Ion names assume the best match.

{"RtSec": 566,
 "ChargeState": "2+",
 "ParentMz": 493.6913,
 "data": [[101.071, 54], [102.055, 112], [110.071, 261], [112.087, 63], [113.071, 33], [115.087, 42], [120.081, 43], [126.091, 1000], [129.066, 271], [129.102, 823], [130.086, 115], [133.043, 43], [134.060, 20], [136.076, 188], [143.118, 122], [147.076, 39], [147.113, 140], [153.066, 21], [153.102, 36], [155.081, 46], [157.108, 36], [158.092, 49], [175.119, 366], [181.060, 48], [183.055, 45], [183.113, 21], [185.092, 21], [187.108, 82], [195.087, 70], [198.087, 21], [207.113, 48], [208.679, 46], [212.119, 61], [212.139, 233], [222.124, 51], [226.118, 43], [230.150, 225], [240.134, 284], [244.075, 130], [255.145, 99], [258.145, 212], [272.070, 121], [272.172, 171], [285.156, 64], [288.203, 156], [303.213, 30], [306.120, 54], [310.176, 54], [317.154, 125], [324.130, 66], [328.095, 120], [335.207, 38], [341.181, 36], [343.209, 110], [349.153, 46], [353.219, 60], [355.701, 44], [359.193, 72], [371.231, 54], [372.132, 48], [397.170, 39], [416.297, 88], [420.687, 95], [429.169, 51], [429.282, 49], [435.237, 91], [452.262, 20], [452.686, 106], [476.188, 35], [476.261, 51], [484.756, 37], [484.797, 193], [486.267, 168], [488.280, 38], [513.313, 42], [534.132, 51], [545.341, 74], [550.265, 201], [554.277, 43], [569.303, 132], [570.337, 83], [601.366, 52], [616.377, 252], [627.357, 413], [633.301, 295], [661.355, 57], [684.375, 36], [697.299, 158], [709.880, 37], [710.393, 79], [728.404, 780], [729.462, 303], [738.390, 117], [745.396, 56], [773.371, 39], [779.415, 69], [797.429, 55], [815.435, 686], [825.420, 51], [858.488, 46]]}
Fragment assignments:
- 102.06: a1
- 112.09: imm R-17
- 133.04: imm C(cam)
- 157.11: y1-18
- 158.09: y1-17
- 175.12: y1
- 272.07: b2-18
- 288.20: y2
- 317.15: y5-64^2
- 349.15: y5^2
- 397.17: y6-64^2
- 429.17: y6^2
- 435.24: y3
- 486.27: y4-64
- 534.13: b4-18
- 550.27: y4
- 633.30: y5-64
- 697.30: y5
Assignment: EC(cam)M(ox)DM(ox)LR
Confidence in the match: 0.90
Lower-ranked matches: none close
Modifications: carbamidomethylation on C2, oxidation on M3 and oxidation on M5
Elemental formula: C36H63N11O15S3
Cleavages seen: 6 of 6
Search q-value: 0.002
Precursor neutral mass: 985.368 Da

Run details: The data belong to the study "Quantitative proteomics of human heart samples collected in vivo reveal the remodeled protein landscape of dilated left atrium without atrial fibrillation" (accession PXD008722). Source organism: Homo sapiens. The sample: material: right atrium biopsy; clinical group: mitral valve regurgitation; fraction: 7. Protease: trypsin. Instrument and fragmentation method: Q Exactive, HCD.